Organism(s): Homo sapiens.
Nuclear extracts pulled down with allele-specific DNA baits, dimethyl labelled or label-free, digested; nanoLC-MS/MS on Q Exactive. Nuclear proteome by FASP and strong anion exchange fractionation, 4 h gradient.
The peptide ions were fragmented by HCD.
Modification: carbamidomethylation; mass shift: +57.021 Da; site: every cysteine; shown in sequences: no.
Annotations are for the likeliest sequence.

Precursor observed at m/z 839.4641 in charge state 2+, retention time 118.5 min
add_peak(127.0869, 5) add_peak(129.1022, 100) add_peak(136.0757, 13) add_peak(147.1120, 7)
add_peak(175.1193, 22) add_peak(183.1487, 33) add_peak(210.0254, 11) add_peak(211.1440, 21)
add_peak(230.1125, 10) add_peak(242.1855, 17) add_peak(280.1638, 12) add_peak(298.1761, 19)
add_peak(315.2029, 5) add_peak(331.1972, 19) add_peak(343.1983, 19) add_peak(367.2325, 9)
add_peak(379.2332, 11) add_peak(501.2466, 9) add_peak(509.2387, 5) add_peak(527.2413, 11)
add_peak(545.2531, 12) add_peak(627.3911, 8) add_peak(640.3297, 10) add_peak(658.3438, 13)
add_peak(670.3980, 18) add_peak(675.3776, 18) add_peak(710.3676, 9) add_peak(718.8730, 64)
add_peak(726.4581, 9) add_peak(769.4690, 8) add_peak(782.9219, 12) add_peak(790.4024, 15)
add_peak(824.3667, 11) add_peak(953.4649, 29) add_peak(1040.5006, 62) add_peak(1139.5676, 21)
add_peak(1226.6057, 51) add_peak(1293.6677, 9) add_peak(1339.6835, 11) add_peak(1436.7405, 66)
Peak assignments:
m/z 1436.7405: y13
m/z 718.8730: y13 2+
m/z 1040.5006: y9
m/z 1226.6057: y11
m/z 183.1487: int. PL-CO
m/z 953.4649: y8
m/z 175.1193: y1
m/z 211.1440: int. PL
m/z 1139.5676: y10
m/z 298.1761: int. PLS
m/z 675.3776: y6
m/z 242.1855: b2
m/z 790.4024: y7
m/z 136.0757: Y immonium
m/z 658.3438: y6-NH3
m/z 782.9219: y14 2+
m/z 280.1638: int. PLS-H2O
m/z 1339.6835: y12
m/z 710.3676: y13-NH3 2+
Possible identities: {"LKPLSVSYDQATSLR": "99%"}
Chemical formula: C74H124N20O24 | Matched intensity: 62% | Protein: Carbonic anhydrase 2 (CA2, P00918) | Location: 44-58 | Taxon: Homo sapiens